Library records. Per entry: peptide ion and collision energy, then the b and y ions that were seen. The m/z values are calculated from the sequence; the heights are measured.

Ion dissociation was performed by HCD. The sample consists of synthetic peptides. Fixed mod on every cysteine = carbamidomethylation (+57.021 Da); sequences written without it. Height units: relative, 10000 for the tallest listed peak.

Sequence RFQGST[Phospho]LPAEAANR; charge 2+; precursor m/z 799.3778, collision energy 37
(175.119, 7202) (y1);
(289.162, 500) (y2);
(304.177, 1000) (b2);
(360.199, 800) (y3);
(431.236, 7202) (y4);
(432.235, 1600) (b3);
(489.257, 900) (b4);
(576.289, 1600) (b5);
(631.316, 1200) (y6);
(728.369, 10000) (y7);
(841.453, 7700) (y8);
(870.387, 900) (b7)

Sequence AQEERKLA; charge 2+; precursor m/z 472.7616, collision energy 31
(200.103, 2700) (b2);
(203.139, 800) (y2);
(329.146, 700) (b3);
(428.238, 3701) (b7^2);
(437.243, 1801) (y7^2);
(487.335, 900) (y4);
(616.378, 2700) (y5);
(742.384, 3000) (b6);
(745.420, 10000) (y6)

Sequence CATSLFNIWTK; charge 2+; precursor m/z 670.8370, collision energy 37
(147.113, 2800) (y1);
(232.075, 7998) (b2);
(248.160, 5200) (y2);
(333.123, 4900) (b3);
(420.155, 100) (b4);
(434.240, 10000) (y3);
(547.324, 2600) (y4);
(661.367, 2600) (y5);
(808.435, 4199) (y6);
(921.519, 1899) (y7);
(1008.551, 2000) (y8);
(1109.599, 2500) (y9);
(1180.636, 500) (y10)

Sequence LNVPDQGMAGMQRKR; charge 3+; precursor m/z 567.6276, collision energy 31
(175.119, 600) (y1);
(228.134, 5000) (b2);
(327.203, 500) (b3);
(517.771, 400) (y9^2);
(581.800, 2600) (y10^2);
(639.314, 1000) (y11^2);
(687.840, 10000) (y12^2);
(737.374, 1400) (y13^2);
(794.396, 700) (y14^2)

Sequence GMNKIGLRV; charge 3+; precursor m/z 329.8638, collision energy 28
(189.069, 400) (b2);
(274.187, 600) (y2);
(303.112, 100) (b3);
(343.240, 900) (y6^2);
(387.271, 700) (y3);
(400.261, 1700) (y7^2);
(444.293, 10000) (y4);
(465.781, 200) (y8^2);
(557.377, 7300) (y5);
(685.472, 500) (y6);
(799.515, 100) (y7)